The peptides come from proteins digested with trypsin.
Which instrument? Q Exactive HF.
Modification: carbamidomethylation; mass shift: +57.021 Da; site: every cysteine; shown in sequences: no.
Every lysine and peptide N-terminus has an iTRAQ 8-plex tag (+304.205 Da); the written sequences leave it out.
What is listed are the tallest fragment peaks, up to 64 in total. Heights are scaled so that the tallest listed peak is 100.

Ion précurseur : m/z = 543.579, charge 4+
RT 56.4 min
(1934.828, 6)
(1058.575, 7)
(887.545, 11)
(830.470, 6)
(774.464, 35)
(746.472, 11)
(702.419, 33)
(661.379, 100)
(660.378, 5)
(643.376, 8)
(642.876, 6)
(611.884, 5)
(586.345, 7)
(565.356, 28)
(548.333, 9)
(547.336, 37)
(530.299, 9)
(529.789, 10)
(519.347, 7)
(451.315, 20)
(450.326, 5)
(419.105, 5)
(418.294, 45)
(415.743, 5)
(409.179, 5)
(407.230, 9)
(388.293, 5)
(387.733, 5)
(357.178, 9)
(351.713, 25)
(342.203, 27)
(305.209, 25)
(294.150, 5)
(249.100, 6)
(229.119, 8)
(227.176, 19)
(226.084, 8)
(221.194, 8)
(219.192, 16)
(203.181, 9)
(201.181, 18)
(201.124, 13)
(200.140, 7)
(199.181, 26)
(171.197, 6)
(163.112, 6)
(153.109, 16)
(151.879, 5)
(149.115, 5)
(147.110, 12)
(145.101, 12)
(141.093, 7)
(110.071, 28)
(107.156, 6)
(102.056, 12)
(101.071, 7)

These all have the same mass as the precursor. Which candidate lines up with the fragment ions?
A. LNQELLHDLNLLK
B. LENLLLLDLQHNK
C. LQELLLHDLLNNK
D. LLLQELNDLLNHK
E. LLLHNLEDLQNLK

Option B. Matched b and y ions stand at 3 for A, 15 for B, 3 for C, 4 for D and 2 for E.

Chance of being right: 0.99
Peak assignments:
mz,ion
101.071,immonium Q
102.056,immonium E
110.071,immonium H
229.119,internal LD
305.209,cleaved tag
342.203,internal LLD
351.713,y3^2+
357.178,internal ENL
407.230,y4-17^2+
415.743,y4^2+
418.294,b1
451.315,y1
519.347,a2
529.789,y6^2+
547.336,b2
548.333,y2-17
565.356,y2
586.345,y7^2+
642.876,y8^2+
643.376,b3-18
661.379,b3
702.419,y3
746.472,a4
774.464,b4
830.470,y4
887.545,b5
1058.575,y6